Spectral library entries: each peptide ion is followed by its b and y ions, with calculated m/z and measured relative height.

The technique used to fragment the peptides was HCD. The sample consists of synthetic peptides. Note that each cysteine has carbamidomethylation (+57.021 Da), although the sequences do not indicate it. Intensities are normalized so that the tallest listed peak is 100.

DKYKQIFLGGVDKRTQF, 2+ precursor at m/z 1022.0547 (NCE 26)
407.193   15% "b3"
535.287   18% "b4"
551.294   14% "y4"
663.346   22% "b5"
679.389   100% "y5"
754.915   6% "y13²⁺"
776.430   34% "b6"
794.416   15% "y6"
818.962   34% "y14²⁺"
824.962   11% "b14²⁺"
875.486   6% "b15²⁺"
900.494   38% "y15²⁺"
923.499   22% "b7"
939.515   33% "b16²⁺"
950.505   17% "y8"
964.541   95% "y16²⁺"
1007.527   78% "y9"
1036.583   44% "b8"
1093.604   11% "b9"
1120.611   37% "y10"
1249.694   11% "b11"
1267.679   59% "y11"
1364.721   51% "b12"
1380.763   29% "y12"
1508.822   19% "y13"

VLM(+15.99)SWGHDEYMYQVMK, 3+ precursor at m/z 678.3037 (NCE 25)
147.113   7% "y1"
213.160   24% "b2"
278.153   2% "y2"
360.195   4% "b3"
377.222   1% "y3"
536.232   2% "b9²⁺"
668.344   6% "y5"
700.802   7% "y11²⁺"
793.842   6% "y12²⁺"
799.384   5% "y6"
828.845   4% "b13²⁺"
837.358   29% "y13²⁺"
910.876   100% "y14²⁺"
962.447   4% "y7"
967.418   22% "y15²⁺"
1206.517   2% "y9"

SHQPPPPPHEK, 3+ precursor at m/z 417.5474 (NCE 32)
147.113   2% "y1"
225.098   28% "b2"
225.608   6% "b4²⁺"
274.135   30% "b5²⁺"
276.155   9% "y2"
304.164   4% "y5²⁺"
322.661   8% "b6²⁺"
352.690   5% "y6²⁺"
353.157   51% "b3"
401.216   7% "y7²⁺"
413.214   36% "y3"
450.210   62% "b4"
510.267   59% "y4"
547.262   39% "b5"
607.320   100% "y5"
704.373   31% "y6"
801.425   5% "y7"

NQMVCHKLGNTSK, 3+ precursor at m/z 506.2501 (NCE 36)
147.113   34% "y1"
234.145   35% "y2"
243.109   45% "b2"
335.193   19% "y3"
374.149   11% "b3"
374.222   8% "y7²⁺"
442.751   45% "y8²⁺"
449.235   9% "y4"
506.257   82% "y5"
522.766   81% "y9²⁺"
572.301   58% "y10²⁺"
619.341   100% "y6"
637.821   44% "y11²⁺"
747.436   59% "y7"
884.495   37% "y8"
1044.526   20% "y9"

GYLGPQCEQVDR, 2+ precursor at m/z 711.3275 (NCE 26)
175.119   9% "y1"
221.092   35% "b2"
290.146   12% "y2"
334.176   19% "b3"
389.214   8% "y3"
391.198   13% "b4"
467.706   3% "y7²⁺"
488.250   1% "b5"
516.232   94% "y8²⁺"
517.273   10% "y4"
544.743   100% "y9²⁺"
601.285   83% "y10²⁺"
616.309   3% "b6"
646.315   11% "y5"
682.817   4% "y11²⁺"
776.340   1% "b7"
806.346   27% "y6"
905.382   1% "b8"
934.405   9% "y7"
1031.458   46% "y8"
1033.441   1% "b9"
1088.479   84% "y9"
1132.509   1% "b10"
1201.563   9% "y10"
1247.536   1% "b11"

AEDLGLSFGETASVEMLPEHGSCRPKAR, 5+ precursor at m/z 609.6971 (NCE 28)
175.119   6% "y1"
201.087   11% "b2"
316.114   18% "b3"
356.854   1% "y9³⁺"
429.198   3% "b4"
432.219   12% "y11³⁺"
466.248   5% "y8²⁺"
469.914   5% "y12³⁺"
471.304   2% "y4"
486.219   5% "b5"
513.594   2% "y13³⁺"
534.778   10% "y9²⁺"
556.608   7% "y14³⁺"
589.631   6% "y15³⁺"
599.299   13% "y10²⁺"
599.304   13% "b6"
618.642   8% "y16³⁺"
642.321   6% "y17³⁺"
647.825   100% "y11²⁺"
676.003   3% "y18³⁺"
686.336   7% "b7"
704.367   21% "y12²⁺"
738.025   2% "y20³⁺"
769.888   28% "y13²⁺"
833.404   3% "b8"
834.409   41% "y14²⁺"
883.943   10% "y15²⁺"
890.425   2% "b9"
927.459   15% "y16²⁺"
962.978   3% "y17²⁺"
1013.501   2% "y18²⁺"
1019.468   2% "b10"

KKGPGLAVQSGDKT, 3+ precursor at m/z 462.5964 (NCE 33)
120.066   19% "y1"
129.102   100% "b2²⁺"
248.160   14% "y2"
254.124   2% "y5²⁺"
257.197   7% "b2"
291.192   6% "b6²⁺"
314.219   1% "b3"
318.153   6% "y6²⁺"
326.711   16% "b7²⁺"
363.187   4% "y3"
367.688   3% "y7²⁺"
376.245   12% "b8²⁺"
420.209   16% "y4"
440.274   4% "b9²⁺"
468.293   5% "b5"
483.790   1% "b10²⁺"
488.259   1% "y10²⁺"
507.241   47% "y5"
569.814   3% "b12²⁺"
581.377   14% "b6"
633.862   2% "b13²⁺"
635.299   17% "y6"
652.414   31% "b7"
734.368   10% "y7"
751.482   9% "b8"
805.405   5% "y8"
879.541   1% "b9"

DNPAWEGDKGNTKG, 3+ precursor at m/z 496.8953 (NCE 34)
204.134   25% "y2"
230.077   57% "b2"
302.674   7% "y6²⁺"
305.182   6% "y3"
388.698   18% "y8²⁺"
453.220   21% "y9²⁺"
476.246   24% "y5"
546.259   55% "y10²⁺"
581.778   60% "y11²⁺"
604.341   16% "y6"
630.304   100% "y12²⁺"
719.368   6% "y7"
776.390   34% "y8"
905.432   27% "y9"
1091.512   19% "y10"
1162.549   9% "y11"

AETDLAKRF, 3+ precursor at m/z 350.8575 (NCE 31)
166.086   6% "y1"
201.087   7% "b2"
317.705   16% "y5²⁺"
322.187   15% "y2"
375.219   8% "y6²⁺"
425.743   10% "y7²⁺"
450.282   37% "y3"
521.319   100% "y4"
634.404   51% "y5"
749.430   36% "y6"

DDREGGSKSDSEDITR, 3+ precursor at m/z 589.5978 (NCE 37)
175.119   32% "y1"
231.061   4% "b2"
276.167   14% "y2"
387.162   10% "b3"
389.251   50% "y3"
466.707   34% "b9²⁺"
504.278   49% "y4"
516.205   8% "b4"
524.221   22% "b10²⁺"
525.757   4% "y9²⁺"
573.226   8% "b5"
630.248   33% "b6"
632.258   5% "b12²⁺"
633.320   31% "y5"
689.771   14% "b13²⁺"
717.280   67% "b7"
720.352   91% "y6"
835.379   66% "y7"
845.375   28% "b8"
922.411   100% "y8"
1047.434   3% "b10"

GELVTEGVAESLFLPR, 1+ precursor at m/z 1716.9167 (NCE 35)
175.119   12% "y1"
187.071   6% "b2"
272.172   57% "y2"
300.155   21% "b3"
385.256   19% "y3"
399.224   8% "b4"
500.271   12% "b5"
532.324   21% "y4"
629.314   9% "b6"
645.408   16% "y5"
686.336   24% "b7"
732.440   100% "y6"
785.404   16% "b8"
856.441   10% "b9"
861.483   9% "y7"
932.520   9% "y8"
985.484   9% "b10"
1031.588   6% "y9"
1072.516   8% "b11"
1088.610   100% "y10"
1185.600   4% "b12"
1217.652   10% "y11"
1318.700   5% "y12"
1332.668   5% "b13"
1417.769   5% "y13"
1445.752   4% "b14"
1530.853   32% "y14"

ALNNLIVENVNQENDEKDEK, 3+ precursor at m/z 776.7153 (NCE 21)
147.113   1% "y1"
185.128   21% "b2"
276.155   7% "y2"
299.171   11% "b3"
391.182   1% "y3"
413.214   16% "b4"
503.720   1% "y8²⁺"
519.277   1% "y4"
526.298   39% "b5"
567.749   1% "y9²⁺"
624.771   3% "y10²⁺"
639.382   9% "b6"
648.320   1% "y5"
674.305   1% "y11²⁺"
731.326   9% "y12²⁺"
738.451   2% "b7"
763.347   1% "y6"
795.848   23% "y13²⁺"
845.382   75% "y14²⁺"
867.493   1% "b8"
877.390   1% "y7"
901.924   100% "y15²⁺"
958.466   18% "y16²⁺"
1006.432   1% "y8"
1015.487   13% "y17²⁺"
1026.995   1% "b18²⁺"
1072.509   27% "y18²⁺"
1080.605   1% "b10"
1248.534   1% "y10"
1347.602   1% "y11"
1590.688   1% "y13"

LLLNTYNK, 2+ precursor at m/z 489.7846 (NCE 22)
147.113   7% "y1"
227.175   63% "b2"
261.156   4% "y2"
340.259   6% "b3"
376.701   7% "y6²⁺"
424.219   4% "y3"
433.243   6% "y7²⁺"
525.267   7% "y4"
639.310   24% "y5"
752.394   100% "y6"
865.478   16% "y7"